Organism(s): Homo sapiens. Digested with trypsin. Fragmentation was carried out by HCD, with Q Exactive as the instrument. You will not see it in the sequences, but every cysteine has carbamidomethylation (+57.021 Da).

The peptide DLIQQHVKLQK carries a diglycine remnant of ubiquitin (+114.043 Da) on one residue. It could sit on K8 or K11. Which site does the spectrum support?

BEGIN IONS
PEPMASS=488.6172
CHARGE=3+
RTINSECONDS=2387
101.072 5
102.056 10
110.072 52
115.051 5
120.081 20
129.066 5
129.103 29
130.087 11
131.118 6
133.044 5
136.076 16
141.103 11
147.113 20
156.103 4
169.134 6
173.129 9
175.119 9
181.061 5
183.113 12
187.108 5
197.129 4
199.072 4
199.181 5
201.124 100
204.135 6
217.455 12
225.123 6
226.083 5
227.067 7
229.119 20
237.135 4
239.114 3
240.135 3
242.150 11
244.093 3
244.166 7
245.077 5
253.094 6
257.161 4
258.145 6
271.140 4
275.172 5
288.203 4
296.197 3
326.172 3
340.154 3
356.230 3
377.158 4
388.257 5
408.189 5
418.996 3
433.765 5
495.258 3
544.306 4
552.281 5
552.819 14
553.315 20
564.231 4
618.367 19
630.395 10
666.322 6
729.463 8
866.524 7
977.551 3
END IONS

y1 at 147.113, y2 at 275.172 and y3 at 388.257 can be matched with the modification on K8, but not with it on K11. The residue carrying it is K8: DLIQQHVK(+114.04)LQK.

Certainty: 99%
Fragment matches:
101.072,immonium Q
110.072,immonium H
129.103,y1-18
130.087,y1-17
147.113,y1
201.124,a2
229.119,b2
237.135,int. HV
242.150,int. IQ
257.161,y2-18
258.145,y2-17
275.172,y2
356.230,int. K(+114.04)L
388.257,y3
433.765,y6^2
553.315,y8-17^2
618.367,y9^2
630.395,y4
729.463,y5
866.524,y6
977.551,y7-17